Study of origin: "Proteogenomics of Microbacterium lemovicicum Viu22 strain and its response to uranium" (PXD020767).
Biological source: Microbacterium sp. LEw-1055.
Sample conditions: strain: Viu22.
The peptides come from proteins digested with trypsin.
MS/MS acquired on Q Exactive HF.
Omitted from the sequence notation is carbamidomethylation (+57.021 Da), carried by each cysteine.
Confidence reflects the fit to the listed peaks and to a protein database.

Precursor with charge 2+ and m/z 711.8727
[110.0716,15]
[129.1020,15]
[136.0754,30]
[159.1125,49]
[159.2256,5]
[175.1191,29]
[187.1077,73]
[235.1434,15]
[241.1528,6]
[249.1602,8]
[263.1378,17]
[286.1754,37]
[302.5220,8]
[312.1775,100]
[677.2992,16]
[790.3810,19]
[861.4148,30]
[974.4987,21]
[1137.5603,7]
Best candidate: SVVYLALSYDHR
Confidence in the match: high
PTMs: none | Chemical formula: C65H99N17O19 | Calculated mass: 1421.7303 Da | Error: +0.4 ppm | Explained intensity: 92% | Cleavages seen: 8 of 11
Peak assignments: 110.0716 imm. H | 136.0754 imm. Y | 159.1125 a2 | 175.1191 y1 | 187.1077 b2 | 235.1434 internal-VY-CO | 263.1378 internal-VY | 286.1754 b3 | 312.1775 y2 | 677.2992 y5 | 790.3810 y6 | 861.4148 y7 | 974.4987 y8 | 1137.5603 y9